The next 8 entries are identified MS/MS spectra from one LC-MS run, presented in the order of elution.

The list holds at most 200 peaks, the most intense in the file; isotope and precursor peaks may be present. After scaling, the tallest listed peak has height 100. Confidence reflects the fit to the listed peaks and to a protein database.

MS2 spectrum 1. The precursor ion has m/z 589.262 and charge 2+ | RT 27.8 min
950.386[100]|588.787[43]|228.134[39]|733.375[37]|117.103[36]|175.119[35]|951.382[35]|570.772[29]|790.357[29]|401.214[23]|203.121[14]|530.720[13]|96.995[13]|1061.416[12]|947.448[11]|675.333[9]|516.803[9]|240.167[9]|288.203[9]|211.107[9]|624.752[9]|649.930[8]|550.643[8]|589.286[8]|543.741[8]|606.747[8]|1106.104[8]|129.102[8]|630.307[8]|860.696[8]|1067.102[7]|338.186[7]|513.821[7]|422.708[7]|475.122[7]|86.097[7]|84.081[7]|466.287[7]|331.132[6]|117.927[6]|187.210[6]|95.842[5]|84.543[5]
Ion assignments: imm(L/I) at 86.097; y1 at 175.119; b2-NH3 at 211.107; b2 at 228.134; y2 at 288.203; y8-H2O(2+) at 530.720; y5 at 675.333; y6 at 790.357; y7 at 950.386; y7 isotope at 951.382; y8-NH3 at 1061.416
Best match: VQC(+57.02)DEEELR
ID confidence: 99%
Order not fixed by the main ion series: V1-Q2

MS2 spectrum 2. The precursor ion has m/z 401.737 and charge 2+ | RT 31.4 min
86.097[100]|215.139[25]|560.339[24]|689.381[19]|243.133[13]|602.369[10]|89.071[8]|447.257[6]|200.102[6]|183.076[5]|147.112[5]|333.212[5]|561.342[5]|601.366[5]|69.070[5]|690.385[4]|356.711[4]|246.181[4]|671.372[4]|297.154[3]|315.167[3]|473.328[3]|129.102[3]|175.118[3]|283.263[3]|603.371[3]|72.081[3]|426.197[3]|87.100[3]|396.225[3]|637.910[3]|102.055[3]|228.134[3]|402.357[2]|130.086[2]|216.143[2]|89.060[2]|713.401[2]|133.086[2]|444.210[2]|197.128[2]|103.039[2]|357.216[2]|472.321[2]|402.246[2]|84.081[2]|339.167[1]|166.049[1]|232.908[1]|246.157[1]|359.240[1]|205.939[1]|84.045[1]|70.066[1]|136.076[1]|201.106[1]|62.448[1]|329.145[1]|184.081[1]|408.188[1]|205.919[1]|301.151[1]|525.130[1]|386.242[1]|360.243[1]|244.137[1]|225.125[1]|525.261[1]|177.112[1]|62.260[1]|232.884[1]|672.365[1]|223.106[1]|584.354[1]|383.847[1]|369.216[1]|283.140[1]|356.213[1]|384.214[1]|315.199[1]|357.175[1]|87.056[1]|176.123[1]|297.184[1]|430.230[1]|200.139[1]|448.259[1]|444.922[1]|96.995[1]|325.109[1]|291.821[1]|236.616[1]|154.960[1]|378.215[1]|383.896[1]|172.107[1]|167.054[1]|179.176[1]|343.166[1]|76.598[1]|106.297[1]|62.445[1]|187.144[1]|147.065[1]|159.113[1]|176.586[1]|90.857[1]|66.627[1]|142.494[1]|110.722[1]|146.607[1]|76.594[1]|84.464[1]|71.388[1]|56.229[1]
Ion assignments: imm(V) at 72.081; imm(E-H2O) at 84.045; imm(K-NH3) at 84.081; imm(L/I) at 86.097; imm(N) at 87.056; imm(L/I) isotope at 87.100; imm(E) at 102.055; y1-H2O at 129.102; y1-NH3 at 130.086; y1 at 147.112; internal LN-CO at 200.139; a2 at 215.139; a2 isotope at 216.143; b2-H2O at 225.125; internal LN at 228.134; b2 at 243.133; b2 isotope at 244.137; y2 at 246.181; internal NSV-H2O at 283.140; internal LNS-H2O at 297.154; internal NSV at 301.151; internal LNS at 315.167; y3-H2O at 315.199; y3 at 333.212; internal ELN-H2O at 339.167; b3 at 356.213; internal ELN at 357.175; y4-NH3 at 430.230; internal ELNS at 444.210; y4 at 447.257; y4 isotope at 448.259; y5 at 560.339; y5 isotope at 561.342; y6-H2O at 671.372; y6 at 689.381; y6 isotope at 690.385
Best match: IELNSVK
ID confidence: 99%
Order not fixed by the main ion series: none
Another precursor seems to contribute: AQEILAR, 2+, precursor 400.73. Ions: y1 at 175.118; b2 at 200.102; y2 at 246.157; b3 at 329.145; y3 at 359.240; y4 at 472.321; y5 at 601.366

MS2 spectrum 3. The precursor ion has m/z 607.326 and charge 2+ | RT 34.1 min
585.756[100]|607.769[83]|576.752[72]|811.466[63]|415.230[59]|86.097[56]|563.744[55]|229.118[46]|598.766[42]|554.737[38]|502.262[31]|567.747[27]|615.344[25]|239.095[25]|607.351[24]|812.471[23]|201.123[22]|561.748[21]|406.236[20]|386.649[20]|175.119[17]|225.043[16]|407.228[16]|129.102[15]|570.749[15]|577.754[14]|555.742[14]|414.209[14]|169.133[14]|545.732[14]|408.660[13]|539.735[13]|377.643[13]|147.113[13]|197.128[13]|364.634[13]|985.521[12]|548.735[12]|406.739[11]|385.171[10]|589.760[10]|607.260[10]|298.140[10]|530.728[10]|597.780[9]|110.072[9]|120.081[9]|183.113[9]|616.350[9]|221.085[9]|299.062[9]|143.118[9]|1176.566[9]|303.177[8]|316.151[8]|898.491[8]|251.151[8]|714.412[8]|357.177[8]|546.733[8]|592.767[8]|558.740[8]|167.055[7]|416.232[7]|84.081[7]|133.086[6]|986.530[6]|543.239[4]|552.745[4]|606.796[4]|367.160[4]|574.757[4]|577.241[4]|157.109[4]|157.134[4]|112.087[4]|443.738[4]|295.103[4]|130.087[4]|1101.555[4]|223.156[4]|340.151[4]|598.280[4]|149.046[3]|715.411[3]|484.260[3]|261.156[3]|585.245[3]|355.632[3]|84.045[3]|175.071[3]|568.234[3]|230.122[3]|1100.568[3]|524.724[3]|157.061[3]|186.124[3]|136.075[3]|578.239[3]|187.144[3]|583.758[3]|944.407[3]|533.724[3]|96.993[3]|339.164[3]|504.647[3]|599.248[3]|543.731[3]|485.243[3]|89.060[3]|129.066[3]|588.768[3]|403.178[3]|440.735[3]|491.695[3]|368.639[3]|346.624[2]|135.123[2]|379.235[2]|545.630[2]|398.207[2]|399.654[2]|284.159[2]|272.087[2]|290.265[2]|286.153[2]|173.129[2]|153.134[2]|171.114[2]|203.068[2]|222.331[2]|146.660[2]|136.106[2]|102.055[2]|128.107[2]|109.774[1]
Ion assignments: imm(K-NH3) at 84.081; imm(L/I) at 86.097; y1-H2O at 129.102; y1-NH3 at 130.087; y1 at 147.113; a2 at 201.123; b2 at 229.118; b2 isotope at 230.122; y2 at 261.156; internal SPV at 284.159; b3-H2O at 298.140; b3 at 316.151; b4-H2O at 385.171; y4-NH3 at 398.207; b4 at 403.178; y8(2+) at 406.236; y8(2+) isotope at 406.739; y4 at 415.230; y4 isotope at 416.232; y10-H2O(2+) at 484.260; y5 at 502.262; y6 at 615.344; y6 isotope at 616.350; y7 at 714.412; y7 isotope at 715.411; y8 at 811.466; y8 isotope at 812.471; y9 at 898.491; y10 at 985.521; y10 isotope at 986.530; y11 at 1100.568
Best match: LDSSPVLSPGNK
ID confidence: 99%
Order not fixed by the main ion series: P9-G10

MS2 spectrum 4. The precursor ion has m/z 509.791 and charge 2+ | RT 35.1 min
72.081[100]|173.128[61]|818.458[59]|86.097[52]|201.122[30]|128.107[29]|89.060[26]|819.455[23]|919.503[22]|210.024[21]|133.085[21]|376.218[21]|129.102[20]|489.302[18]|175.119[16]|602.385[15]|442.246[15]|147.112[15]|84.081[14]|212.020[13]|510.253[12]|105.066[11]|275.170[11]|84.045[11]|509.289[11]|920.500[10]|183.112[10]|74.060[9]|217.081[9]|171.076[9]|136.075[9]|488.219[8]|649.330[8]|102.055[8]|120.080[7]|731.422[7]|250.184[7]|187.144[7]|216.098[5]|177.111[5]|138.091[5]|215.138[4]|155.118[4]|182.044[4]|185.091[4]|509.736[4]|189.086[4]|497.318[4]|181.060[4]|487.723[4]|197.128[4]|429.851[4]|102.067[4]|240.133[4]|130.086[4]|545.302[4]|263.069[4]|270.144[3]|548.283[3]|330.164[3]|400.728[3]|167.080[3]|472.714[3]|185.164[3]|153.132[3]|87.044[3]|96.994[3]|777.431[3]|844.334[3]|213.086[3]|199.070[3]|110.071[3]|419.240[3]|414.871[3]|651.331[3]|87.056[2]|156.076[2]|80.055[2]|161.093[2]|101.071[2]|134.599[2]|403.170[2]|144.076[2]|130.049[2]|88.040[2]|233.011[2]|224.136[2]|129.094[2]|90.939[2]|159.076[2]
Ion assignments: imm(V) at 72.081; imm(T) at 74.060; imm(E-H2O) at 84.045; imm(K-NH3) at 84.081; imm(L/I) at 86.097; imm(E) at 102.055; y1-H2O at 129.102; y1-NH3 at 130.086; y1 at 147.112; internal TG at 159.076; internal TS-CO at 161.093; internal TS-H2O at 171.076; a2 at 173.128; b2-H2O at 183.112; internal LT-CO at 187.144; internal TS at 189.086; internal LT-H2O at 197.128; internal SE-H2O at 199.070; b2 at 201.122; internal LT at 215.138; internal SE at 217.081; b3-H2O at 270.144; y3 at 275.170; internal SEL at 330.164; y4 at 376.218; y8-H2O(2+) at 400.728; y5 at 489.302; y6 at 602.385; y7 at 731.422; y8 at 818.458; y8 isotope at 819.455; y9 at 919.503; y9 isotope at 920.500
Best match: VTSELLTGAK
ID confidence: 99%
Order not fixed by the main ion series: G8-A9

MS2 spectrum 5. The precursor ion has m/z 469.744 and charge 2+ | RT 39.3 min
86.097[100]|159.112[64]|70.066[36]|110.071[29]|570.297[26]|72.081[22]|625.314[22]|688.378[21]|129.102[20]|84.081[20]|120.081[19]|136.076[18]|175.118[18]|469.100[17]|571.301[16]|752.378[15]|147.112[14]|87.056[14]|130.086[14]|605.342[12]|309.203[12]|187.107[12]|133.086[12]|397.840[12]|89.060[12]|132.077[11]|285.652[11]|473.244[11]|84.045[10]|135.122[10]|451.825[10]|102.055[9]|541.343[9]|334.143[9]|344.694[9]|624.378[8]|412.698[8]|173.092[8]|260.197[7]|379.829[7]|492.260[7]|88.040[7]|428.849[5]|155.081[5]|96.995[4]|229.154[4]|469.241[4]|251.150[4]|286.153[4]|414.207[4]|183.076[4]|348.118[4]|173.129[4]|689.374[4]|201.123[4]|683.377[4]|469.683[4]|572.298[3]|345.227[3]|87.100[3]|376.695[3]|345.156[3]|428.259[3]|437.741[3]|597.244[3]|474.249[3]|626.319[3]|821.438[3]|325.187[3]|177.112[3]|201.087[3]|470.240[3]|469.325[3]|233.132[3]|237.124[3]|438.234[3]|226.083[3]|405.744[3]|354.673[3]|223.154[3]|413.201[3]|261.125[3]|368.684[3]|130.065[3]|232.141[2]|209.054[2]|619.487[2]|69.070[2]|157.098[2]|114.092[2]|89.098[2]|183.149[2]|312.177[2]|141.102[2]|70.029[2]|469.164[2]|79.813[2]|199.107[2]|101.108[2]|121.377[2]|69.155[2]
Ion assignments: imm(V) at 72.081; imm(L/I) at 86.097; imm(L/I) isotope at 87.100; a2 at 159.112; y1 at 175.118; b2 at 187.107; y2 at 232.141; b3 at 334.143; y6-CH4SO(2+) at 344.694; y3 at 345.227; y6(2+) at 376.695; y4-CH4SO at 428.259; precursor-CH4SO(2+) at 437.741; y4-H2O at 474.249; y4 at 492.260; y5-CH4SO at 541.343; y5 at 605.342; y6-CH4SO at 688.378; y6 at 752.378
Best match: SVM(+15.99)LM(+15.99)LGR
ID confidence: 99%
Order not fixed by the main ion series: S1-V2

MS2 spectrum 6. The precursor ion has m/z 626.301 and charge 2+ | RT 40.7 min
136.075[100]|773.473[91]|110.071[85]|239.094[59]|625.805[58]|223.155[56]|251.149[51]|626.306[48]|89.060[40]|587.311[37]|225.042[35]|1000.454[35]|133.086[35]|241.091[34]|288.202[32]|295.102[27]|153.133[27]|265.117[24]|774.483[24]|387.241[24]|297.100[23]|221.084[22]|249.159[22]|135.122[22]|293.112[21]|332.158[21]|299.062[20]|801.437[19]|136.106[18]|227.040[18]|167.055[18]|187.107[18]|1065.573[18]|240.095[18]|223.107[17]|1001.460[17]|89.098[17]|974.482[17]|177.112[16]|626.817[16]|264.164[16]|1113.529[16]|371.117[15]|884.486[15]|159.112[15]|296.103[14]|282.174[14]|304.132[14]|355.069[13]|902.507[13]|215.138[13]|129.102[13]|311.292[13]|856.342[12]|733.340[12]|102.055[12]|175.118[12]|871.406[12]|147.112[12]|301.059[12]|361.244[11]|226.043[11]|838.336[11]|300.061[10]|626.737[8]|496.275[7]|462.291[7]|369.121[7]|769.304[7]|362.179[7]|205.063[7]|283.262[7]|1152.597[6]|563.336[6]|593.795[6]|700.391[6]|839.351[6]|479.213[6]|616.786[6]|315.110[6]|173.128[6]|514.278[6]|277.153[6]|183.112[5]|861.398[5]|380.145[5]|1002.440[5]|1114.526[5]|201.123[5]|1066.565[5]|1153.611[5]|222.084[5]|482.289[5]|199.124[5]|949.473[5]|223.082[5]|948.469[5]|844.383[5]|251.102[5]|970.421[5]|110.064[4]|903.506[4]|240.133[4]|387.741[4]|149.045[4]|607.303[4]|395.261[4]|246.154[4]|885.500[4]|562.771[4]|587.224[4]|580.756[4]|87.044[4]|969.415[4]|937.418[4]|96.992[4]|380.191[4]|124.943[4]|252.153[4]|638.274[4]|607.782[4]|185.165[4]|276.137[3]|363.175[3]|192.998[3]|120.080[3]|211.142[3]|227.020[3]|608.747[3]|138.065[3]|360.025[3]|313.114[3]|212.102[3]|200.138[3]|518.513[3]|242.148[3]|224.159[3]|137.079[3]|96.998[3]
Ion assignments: y1 at 175.118; b2 at 205.063; b3-CH4SO at 240.133; a3 at 276.137; y2 at 288.202; b3 at 304.132; y5 at 587.311; precursor(2+) at 626.306; y6 at 700.391; y7 at 801.437; y8 at 948.469; y8 isotope at 949.473
Best match: M(+15.99)GVM(+15.99)TLPSDLR
ID confidence: 90%
Order not fixed by the main ion series: M1-G2, P7-D9
Another precursor seems to contribute: VSYEPITTTLK, 2+, precursor 626.35. Ions: y1 at 147.112; b2 at 187.107; y3 at 361.244; y4 at 462.291; b4 at 479.213; y5 at 563.336; y7 at 773.473; y8 at 902.507; y9 at 1065.573

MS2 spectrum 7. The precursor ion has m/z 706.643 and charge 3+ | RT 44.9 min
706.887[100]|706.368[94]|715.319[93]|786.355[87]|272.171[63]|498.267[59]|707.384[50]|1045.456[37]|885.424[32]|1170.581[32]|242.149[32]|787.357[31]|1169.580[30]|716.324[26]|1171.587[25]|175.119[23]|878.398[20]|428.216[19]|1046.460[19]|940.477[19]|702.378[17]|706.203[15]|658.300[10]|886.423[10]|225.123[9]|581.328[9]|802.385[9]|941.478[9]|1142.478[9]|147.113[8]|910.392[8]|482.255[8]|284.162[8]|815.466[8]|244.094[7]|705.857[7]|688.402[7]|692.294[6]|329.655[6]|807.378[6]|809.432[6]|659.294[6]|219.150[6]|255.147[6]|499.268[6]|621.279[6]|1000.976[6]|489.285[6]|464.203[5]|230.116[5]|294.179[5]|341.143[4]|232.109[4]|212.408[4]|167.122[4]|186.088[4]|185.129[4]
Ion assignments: y1 at 175.119; y2-NH3 at 255.147; y2 at 272.171; b3-H2O at 284.162; y5(2+) at 329.655; y4 at 498.267; y4 isotope at 499.268; y5 at 658.300; y6 at 715.319; y6 isotope at 716.324; y7 at 786.355; y7 isotope at 787.357; y8 at 885.424; y8 isotope at 886.423; b8 at 910.392; y9 at 1045.456; y9 isotope at 1046.460
Best match: ISTLGDC(+57.02)YYC(+57.02)VAGC(+57.02)PEPR
ID confidence: 99%
Order not fixed by the main ion series: I1-Y8, P15-E16

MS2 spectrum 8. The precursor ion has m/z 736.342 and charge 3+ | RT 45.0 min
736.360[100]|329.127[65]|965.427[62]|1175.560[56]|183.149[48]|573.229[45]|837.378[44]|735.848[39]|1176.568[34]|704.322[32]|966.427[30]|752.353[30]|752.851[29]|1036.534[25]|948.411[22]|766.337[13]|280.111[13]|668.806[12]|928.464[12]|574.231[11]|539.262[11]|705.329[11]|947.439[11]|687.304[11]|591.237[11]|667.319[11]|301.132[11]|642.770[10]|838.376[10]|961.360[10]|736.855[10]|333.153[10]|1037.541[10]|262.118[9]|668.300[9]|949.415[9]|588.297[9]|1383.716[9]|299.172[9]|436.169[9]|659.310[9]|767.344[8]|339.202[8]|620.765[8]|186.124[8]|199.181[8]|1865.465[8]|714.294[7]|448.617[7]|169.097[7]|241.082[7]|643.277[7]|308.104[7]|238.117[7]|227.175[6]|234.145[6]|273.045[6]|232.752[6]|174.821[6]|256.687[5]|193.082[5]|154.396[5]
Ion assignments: internal PA at 169.097; y2 at 234.145; b2-H2O at 241.082; internal FN at 262.118; internal NAL at 299.172; internal PAC(+57.02) at 329.127; y6(2+) at 333.153; internal PIQ at 339.202; internal PAC(+57.02)PI at 539.262; b5-H2O at 573.229; b5-H2O isotope at 574.231; y11(2+) at 588.297; b5 at 591.237; y12-H2O(2+) at 659.310; internal PAC(+57.02)PIQ at 667.319; y12(2+) at 668.300; y12(2+) isotope at 668.806; b6-NH3 at 687.304; b6 at 704.322; b6 isotope at 705.329; y14(2+) at 752.353; y14(2+) isotope at 752.851; y7 at 766.337; y7 isotope at 767.344; y8 at 837.378; y8 isotope at 838.376; y9-H2O at 947.439; y9-NH3 at 948.411; y9-NH3 isotope at 949.415; y9 at 965.427; y9 isotope at 966.427; y11 at 1175.560; y11 isotope at 1176.568
Best match: EEFNALPAC(+57.02)PIQATC(+57.02)EAASK
ID confidence: 90%
Order not fixed by the main ion series: E1-A5, P7-A8, P10-I11, C15-A18, S19-K20

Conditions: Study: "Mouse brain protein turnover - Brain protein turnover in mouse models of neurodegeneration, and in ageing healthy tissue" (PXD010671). Organism: Mus musculus. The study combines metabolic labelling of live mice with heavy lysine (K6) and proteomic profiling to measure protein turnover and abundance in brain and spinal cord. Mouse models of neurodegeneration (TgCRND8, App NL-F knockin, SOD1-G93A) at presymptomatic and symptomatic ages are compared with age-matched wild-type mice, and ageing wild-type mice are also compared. Experimental condition: medium: heavy lysine (13C6-lysine) diet. Enzymatic digestion was performed using trypsin. Tandem mass spectra were obtained on Q Exactive by means of HCD fragmentation.